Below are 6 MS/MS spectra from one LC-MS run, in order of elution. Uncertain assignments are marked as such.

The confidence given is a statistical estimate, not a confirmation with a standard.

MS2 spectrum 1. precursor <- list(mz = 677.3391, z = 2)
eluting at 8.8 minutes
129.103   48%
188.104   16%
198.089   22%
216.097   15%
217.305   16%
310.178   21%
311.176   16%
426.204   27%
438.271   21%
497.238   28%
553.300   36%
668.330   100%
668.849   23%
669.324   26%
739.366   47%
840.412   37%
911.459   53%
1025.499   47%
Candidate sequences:
1. QSLNATAN[Deamidated]DKYK [99%]
Matched intensity: 94%; Cleavages seen: 9 of 11; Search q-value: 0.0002
Peak annotations: 668.330 y5; 911.459 y8; 129.103 y1-H2O; 1025.499 y9; 739.366 y6; 840.412 y7; 553.300 y4; 497.238 b5-NH3; 426.204 b4-NH3; 669.324 b7-NH3; 198.089 b2-H2O; 438.271 y3; 310.178 y2; 311.176 b3-H2O; 188.104 a2; 216.097 b2

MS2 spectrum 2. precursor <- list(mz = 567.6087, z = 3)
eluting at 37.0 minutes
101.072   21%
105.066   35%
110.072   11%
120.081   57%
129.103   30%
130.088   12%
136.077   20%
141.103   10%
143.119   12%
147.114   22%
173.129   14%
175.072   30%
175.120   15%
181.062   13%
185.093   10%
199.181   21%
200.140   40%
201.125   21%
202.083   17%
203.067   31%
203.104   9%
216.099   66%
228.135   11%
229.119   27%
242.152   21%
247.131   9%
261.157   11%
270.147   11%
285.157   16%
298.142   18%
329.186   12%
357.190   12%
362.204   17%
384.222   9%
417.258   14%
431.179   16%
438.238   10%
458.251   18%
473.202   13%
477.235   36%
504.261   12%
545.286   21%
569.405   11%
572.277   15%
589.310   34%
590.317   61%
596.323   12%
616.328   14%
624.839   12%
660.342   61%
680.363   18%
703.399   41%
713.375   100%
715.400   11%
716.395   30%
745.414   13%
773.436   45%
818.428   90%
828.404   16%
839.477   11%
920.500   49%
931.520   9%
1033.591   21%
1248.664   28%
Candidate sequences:
1. TEQNVSNVDPASPWR via the M+1 peak [98%]
Matched intensity: 17%; Cleavages seen: 8 of 14; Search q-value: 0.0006
Peak annotations: 713.375 y6; 545.286 y4; 101.072 imm(Q); 458.251 y3; 828.404 y7; 572.277 b5; 175.120 y1; 616.328 y5; 473.202 b4; 357.190 y6++; 203.104 a2

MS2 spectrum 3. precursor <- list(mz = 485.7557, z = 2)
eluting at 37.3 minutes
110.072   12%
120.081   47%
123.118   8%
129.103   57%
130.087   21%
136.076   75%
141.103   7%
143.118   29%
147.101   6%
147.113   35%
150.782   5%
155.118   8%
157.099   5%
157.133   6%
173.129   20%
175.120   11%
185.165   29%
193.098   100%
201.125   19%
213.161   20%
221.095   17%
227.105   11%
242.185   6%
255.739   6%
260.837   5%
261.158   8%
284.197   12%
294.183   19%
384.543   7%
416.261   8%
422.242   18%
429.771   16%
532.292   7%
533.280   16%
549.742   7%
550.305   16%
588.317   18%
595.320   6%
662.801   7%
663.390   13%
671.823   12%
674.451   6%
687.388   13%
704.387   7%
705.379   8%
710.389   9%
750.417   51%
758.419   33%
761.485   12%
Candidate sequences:
1. GYSIQGAFK [99%]
Matched intensity: 59%; Cleavages seen: 6 of 8; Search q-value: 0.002
Peak annotations: 193.098 a2; 136.076 imm(Y); 129.103 y1-H2O; 750.417 y7; 120.081 imm(F); 147.113 y1; 130.087 y1-NH3; 173.129 internal SI-CO; 294.183 y2; 201.125 internal SI; 422.242 y4; 221.095 b2; 550.305 y5; 533.280 y5-NH3; 663.390 y6

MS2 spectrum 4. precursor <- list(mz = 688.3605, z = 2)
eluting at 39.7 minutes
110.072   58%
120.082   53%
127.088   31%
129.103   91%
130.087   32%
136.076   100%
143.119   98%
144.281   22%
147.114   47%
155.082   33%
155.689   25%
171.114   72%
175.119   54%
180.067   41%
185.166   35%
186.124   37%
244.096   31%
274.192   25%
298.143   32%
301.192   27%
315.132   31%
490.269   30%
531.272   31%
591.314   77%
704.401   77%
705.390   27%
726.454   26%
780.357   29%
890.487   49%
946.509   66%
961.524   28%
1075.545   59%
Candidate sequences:
1. AVENAWLTASNAK via the M+1 peak [99%]
Matched intensity: 47%; Cleavages seen: 8 of 12; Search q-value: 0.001
Peak annotations: 143.119 a2; 129.103 y1-H2O; 591.314 y6; 704.401 y7; 171.114 b2; 1075.545 y10; 890.487 y8; 147.114 y1; 130.087 y1-NH3; 315.132 internal ENA; 490.269 y5; 961.524 y9

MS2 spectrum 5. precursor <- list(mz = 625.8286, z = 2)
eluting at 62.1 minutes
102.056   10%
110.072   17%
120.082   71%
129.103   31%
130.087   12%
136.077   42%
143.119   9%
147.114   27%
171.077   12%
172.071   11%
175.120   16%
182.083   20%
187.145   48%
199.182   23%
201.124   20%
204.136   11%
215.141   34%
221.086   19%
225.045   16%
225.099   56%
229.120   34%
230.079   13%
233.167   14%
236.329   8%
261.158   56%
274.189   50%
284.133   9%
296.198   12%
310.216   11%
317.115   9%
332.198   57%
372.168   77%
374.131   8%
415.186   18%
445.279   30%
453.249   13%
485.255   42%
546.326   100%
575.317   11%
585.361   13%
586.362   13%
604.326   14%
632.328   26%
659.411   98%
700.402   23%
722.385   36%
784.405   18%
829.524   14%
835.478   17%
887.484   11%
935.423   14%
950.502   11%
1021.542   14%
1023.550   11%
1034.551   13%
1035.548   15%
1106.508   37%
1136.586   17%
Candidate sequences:
1. LDADIFSVDVR via the M+1 peak [99%]
Matched intensity: 20%; Cleavages seen: 7 of 10; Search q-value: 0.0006
Peak annotations: 120.082 imm(F); 274.189 y2; 722.385 y6; 229.120 b2; 201.124 a2; 415.186 b4; 835.478 y7; 175.120 y1; 1021.542 y9; 950.502 y8; 575.317 y5

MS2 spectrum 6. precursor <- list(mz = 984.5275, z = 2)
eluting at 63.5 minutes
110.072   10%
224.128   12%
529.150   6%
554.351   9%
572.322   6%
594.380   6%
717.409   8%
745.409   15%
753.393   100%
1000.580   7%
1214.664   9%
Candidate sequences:
1. LLFAHYLAAVDPPSPEAR via the M+1 peak [60%]
Peak annotations: 753.393 y7; 745.409 b6; 110.072 imm(H); 1214.664 b11; 717.409 a6; 1000.580 b9

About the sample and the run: Species sampled: Saccharomyces cerevisiae. The study screens AMPylated (and phosphorylated) proteins in yeast mitochondria from wild-type cells and cells lacking the SelO-family AMPylase Fmp40. Percoll-purified mitochondria from both strains were analysed label-free, alongside Trx3-myc pull-downs from both backgrounds. A role for Atp16 serine 29 modification in ATP synthase coupling was then tested with point mutants. Experimental condition: material: mitochondria; genotype: wild type; method: Orbitrap Exploris 480, DDA positive mode. The digesting enzyme was trypsin. Method used for fragmentation: HCD.